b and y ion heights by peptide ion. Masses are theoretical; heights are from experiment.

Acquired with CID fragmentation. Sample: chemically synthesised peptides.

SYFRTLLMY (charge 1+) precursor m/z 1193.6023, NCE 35
moz:398.171 abundance:1 assignment:b3
moz:426.206 abundance:1 assignment:y3
moz:554.272 abundance:12 assignment:b4
moz:640.337 abundance:1 assignment:y5
moz:655.320 abundance:6 assignment:b5
moz:768.404 abundance:6 assignment:b6
moz:796.439 abundance:3 assignment:y6
moz:881.488 abundance:23 assignment:b7
moz:943.507 abundance:4 assignment:y7
moz:1012.528 abundance:100 assignment:b8
moz:1106.570 abundance:2 assignment:y8

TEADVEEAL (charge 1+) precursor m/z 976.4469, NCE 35
moz:302.135 abundance:1 assignment:b3
moz:332.182 abundance:1 assignment:y3
moz:417.162 abundance:3 assignment:b4
moz:461.224 abundance:3 assignment:y4
moz:516.230 abundance:9 assignment:b5
moz:560.293 abundance:2 assignment:y5
moz:645.273 abundance:19 assignment:b6
moz:675.320 abundance:3 assignment:y6
moz:746.357 abundance:15 assignment:y7
moz:774.315 abundance:45 assignment:b7
moz:845.352 abundance:100 assignment:b8
moz:875.399 abundance:1 assignment:y8

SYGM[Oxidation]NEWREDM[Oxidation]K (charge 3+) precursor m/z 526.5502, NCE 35
moz:205.091 abundance:1 assignment:y3++
moz:251.103 abundance:6 assignment:b2
moz:269.613 abundance:1 assignment:y4++
moz:294.148 abundance:5 assignment:y2
moz:308.124 abundance:1 assignment:b3
moz:347.663 abundance:1 assignment:y5++
moz:409.175 abundance:1 assignment:y3
moz:440.703 abundance:6 assignment:y6++
moz:455.159 abundance:1 assignment:b4
moz:505.224 abundance:5 assignment:y7++
moz:520.716 abundance:13 assignment:b8++
moz:538.218 abundance:1 assignment:y4
moz:562.245 abundance:2 assignment:y8++
moz:569.202 abundance:1 assignment:b5
moz:635.763 abundance:3 assignment:y9++
moz:642.751 abundance:8 assignment:b10++
moz:664.274 abundance:100 assignment:y10++
moz:694.319 abundance:1 assignment:y5
moz:698.245 abundance:2 assignment:b6
moz:716.269 abundance:1 assignment:b11++
moz:745.806 abundance:2 assignment:y11++
moz:880.398 abundance:1 assignment:y6
moz:884.324 abundance:1 assignment:b7
moz:1284.495 abundance:1 assignment:b10